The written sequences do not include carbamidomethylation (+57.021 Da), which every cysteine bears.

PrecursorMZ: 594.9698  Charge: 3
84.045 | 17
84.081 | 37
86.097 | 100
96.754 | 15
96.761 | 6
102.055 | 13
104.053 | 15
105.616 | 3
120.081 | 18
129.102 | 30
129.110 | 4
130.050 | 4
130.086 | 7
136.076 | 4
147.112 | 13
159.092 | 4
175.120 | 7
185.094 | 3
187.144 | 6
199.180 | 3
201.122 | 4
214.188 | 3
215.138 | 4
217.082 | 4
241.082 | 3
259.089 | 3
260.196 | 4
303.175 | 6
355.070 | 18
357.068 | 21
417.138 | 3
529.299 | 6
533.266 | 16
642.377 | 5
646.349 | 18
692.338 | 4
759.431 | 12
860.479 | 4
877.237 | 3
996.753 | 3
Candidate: TTAEELFMTLITEQR (prob. 0.90)
Mods: none
Elemental formula: C77H127N19O27S
Mass error: +0.3 ppm
Cleavages seen: 6 of 14
Residues whose order the peaks leave open: T1-M8, T12-E13
Fragment assignments:
84.05: immonium E-H2O
86.10: immonium L/I
102.06: immonium E
104.05: immonium M
120.08: immonium F
175.12: y1
185.09: b2-H2O
187.14: internal-TL-CO
215.14: internal-TL
303.18: y2
533.27: y4
646.35: y5
759.43: y6
860.48: y7

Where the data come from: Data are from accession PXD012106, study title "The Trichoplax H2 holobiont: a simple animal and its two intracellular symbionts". Derived from Trichoplax sp. H2. Experimental condition: material: whole animals. The digestion used trypsin. Setup: Q Exactive, HCD.